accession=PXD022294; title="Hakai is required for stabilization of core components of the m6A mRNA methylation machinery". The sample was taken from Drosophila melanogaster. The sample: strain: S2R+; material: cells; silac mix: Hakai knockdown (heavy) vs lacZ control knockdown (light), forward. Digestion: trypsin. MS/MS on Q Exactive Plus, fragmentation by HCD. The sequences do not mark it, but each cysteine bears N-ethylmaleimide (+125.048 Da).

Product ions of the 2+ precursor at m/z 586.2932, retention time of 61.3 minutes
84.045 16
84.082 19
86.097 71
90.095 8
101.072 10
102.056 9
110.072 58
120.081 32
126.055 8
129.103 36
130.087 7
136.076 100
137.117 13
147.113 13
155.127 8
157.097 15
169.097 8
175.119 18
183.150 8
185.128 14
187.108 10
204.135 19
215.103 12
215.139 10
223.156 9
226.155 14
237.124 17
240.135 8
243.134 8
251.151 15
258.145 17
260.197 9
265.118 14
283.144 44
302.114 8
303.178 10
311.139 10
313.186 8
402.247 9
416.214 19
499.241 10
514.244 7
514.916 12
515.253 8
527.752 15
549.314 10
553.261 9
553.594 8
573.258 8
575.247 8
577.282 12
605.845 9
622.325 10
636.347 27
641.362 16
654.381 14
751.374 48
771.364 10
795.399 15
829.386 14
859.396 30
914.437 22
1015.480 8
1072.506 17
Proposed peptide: VGTYDSFVQR (firm)
Elemental formula: C52H78N14O17
Calculated monoisotopic mass: 1170.5669 Da
Precursor mass error: +4.2 ppm
Bonds covered: 9 of 9
Residues the ladder does not order: none
Fragment matches: 84.045 [immonium Q-NH3], 101.072 [immonium Q], 120.081 [immonium F], 129.103 [a2], 136.076 [immonium Y], 157.097 [b2], 175.119 [y1], 240.135 [b3-H2O], 258.145 [b3], 303.178 [y2], 402.247 [y3], 499.241 [y8-H2O^2+], 527.752 [y9-H2O^2+], 549.314 [y4], 577.282 [prec-H2O^2+], 636.347 [y5], 751.374 [y6], 914.437 [y7], 1015.480 [y8], 1072.506 [y9]